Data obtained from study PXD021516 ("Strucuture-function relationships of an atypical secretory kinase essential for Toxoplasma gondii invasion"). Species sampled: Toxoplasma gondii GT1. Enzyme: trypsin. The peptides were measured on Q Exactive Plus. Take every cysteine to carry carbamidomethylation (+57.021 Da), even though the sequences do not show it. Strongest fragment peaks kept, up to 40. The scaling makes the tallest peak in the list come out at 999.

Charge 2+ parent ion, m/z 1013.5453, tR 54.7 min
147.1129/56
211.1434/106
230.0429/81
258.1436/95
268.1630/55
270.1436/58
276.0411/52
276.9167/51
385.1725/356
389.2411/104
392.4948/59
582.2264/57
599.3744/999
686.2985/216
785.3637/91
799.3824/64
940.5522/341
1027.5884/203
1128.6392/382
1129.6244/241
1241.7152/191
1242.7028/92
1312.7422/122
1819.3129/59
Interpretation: VPATDTEALTSPLMPLLEK - 0.99
Formula: C90H152N20O30S
Calculated mass: 2025.0704 Da
Cleavages seen: 9 of 18
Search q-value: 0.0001
Stretches of unproven order: V1-A3, T4-E7, P12-M14, P15-L16, L17-E18
Fragment ions:
  147.1129 y(1)+
  389.2411 y(3)+
  599.3744 y(5)+
  940.5522 y(8)+
  1027.5884 y(9)+
  1128.6392 y(10)+
  1241.7152 y(11)+
  1312.7422 y(12)+
  268.1630 b(3)+
  785.3637 b(8)+
  258.1436 y(2)-H2O+
  211.1434 int. PL
  270.1436 int. PAT
  385.1725 int. PATD